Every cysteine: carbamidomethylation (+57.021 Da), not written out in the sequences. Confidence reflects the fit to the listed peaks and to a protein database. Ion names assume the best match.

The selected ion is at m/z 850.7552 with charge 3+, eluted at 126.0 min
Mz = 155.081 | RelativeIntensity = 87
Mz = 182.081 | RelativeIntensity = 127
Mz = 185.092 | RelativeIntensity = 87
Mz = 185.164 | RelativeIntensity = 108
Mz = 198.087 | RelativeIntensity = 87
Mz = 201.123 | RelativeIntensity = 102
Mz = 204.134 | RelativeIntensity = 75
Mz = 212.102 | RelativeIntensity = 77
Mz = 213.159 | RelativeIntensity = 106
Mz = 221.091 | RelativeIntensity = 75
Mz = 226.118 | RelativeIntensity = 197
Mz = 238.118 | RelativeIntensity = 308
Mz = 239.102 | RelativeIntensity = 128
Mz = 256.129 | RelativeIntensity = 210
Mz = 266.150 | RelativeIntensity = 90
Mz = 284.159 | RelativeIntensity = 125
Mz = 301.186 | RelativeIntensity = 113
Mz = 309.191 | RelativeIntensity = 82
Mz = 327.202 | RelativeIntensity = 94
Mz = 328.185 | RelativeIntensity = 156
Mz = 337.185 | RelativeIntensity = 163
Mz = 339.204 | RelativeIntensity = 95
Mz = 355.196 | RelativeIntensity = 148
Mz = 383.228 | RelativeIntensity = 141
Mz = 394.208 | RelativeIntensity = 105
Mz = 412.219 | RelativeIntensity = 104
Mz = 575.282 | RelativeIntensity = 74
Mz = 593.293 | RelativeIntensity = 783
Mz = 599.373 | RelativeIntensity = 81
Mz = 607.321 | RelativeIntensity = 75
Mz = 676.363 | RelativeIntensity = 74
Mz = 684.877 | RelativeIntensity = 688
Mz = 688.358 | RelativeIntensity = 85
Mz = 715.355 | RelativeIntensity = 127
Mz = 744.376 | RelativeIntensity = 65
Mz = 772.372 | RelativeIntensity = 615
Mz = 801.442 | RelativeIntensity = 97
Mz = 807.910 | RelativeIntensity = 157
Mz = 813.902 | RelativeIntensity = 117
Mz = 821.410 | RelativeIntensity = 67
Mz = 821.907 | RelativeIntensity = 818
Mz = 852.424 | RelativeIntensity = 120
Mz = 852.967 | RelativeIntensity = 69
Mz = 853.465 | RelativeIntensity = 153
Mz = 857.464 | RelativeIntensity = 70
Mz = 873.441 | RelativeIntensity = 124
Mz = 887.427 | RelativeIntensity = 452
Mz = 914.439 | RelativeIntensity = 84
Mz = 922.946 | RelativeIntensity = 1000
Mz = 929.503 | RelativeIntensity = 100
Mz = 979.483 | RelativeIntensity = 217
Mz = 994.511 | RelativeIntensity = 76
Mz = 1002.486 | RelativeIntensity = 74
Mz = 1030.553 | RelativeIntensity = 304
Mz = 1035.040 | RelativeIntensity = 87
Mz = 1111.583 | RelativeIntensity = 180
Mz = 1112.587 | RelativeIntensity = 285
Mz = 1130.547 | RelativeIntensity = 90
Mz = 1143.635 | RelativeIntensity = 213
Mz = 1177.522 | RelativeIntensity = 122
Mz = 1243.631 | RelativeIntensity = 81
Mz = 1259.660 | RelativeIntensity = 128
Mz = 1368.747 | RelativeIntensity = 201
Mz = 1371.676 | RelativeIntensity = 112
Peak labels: 182.081 [y1 +Y], 239.102 [y2 +G], 593.293 [y6], 226.118 [b4(2+)], 607.321 [b6 +GV], 744.376 [b7 +H], 857.464 [b8 +I], 994.511 [b9 +H], 715.355 [b13(2+)], 772.372 [b14(2+) +N], 821.907 [b15(2+) +V], 887.427 [b16(2+) +M], 922.946 [b17(2+) +A], 979.483 [b18(2+) +I], 221.091 [y2-H2O], 575.282 [y6-H2O], 688.358 [y7-H2O], 914.439 [b17-NH3(2+)], 155.081 [internal PG], 201.123 [internal TV], 238.118 [internal PGT-H2O], 256.129 [internal PGT], 339.204 [internal AIPG], 355.196 [internal PGTV], 412.219 [internal PGTVG]
Potential peptides:
* DVVHGVHIHGTNYNVMAIPGTVGY - 0.99
Chemical formula: C114H172N32O33S
Calculated mass: 2549.2485 Da
Precursor error: -1.9 ppm
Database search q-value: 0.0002
Protein: Cytochrome c oxidase subunit II (coxB2, O67936)
Taxon: Aquifex aeolicus
Order not shown by the fragments: D1-H4, G5-V6, G10-Y13, P19-V22

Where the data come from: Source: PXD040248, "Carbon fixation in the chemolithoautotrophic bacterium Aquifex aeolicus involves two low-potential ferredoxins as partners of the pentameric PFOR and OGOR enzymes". In terms of species, the sample is from Aquifex aeolicus. Conditions of this sample: strain: VF5; material: cells; medium: SME mineral medium with thiosulfate under H2/CO2; time: late exponential phase; extract: total protein extract (5% SDS), S-Trap digestion. Protease: trypsin. These are HCD spectra acquired on Q Exactive.